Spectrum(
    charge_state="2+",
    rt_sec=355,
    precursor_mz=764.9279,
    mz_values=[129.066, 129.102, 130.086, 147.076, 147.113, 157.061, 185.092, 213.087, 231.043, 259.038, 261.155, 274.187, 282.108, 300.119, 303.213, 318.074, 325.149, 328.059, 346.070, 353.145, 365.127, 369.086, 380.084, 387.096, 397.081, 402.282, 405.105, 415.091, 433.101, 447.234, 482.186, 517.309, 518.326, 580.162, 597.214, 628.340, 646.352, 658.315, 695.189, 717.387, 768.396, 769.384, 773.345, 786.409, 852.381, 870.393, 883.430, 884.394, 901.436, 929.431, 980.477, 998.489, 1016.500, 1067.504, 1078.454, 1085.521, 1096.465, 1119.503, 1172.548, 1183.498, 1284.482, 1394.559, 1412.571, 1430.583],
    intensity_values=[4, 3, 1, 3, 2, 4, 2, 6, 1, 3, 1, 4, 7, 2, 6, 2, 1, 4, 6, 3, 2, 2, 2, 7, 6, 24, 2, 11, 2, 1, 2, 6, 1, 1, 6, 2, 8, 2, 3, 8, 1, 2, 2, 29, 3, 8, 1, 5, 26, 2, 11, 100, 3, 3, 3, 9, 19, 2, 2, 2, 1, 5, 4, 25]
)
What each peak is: y1 = 147.113, y2 = 261.155, y3 = 447.234, y1-H2O = 129.102, y1-NH3 = 130.086
Possible identities:
- KKEEQVIQVWNK - 0.90
Mods: none | Elemental formula: C69H113N19O20 | Calculated mass: 1527.8409 Da | Precursor error: +0.2 ppm | Bond coverage: 3 of 11 | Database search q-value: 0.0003 | Residues the ladder does not order: K1-V9

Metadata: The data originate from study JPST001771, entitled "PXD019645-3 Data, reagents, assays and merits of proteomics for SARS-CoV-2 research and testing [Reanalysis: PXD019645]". The sample: material: cells. Digestion protease: trypsin. Measured on Orbitrap Fusion Lumos.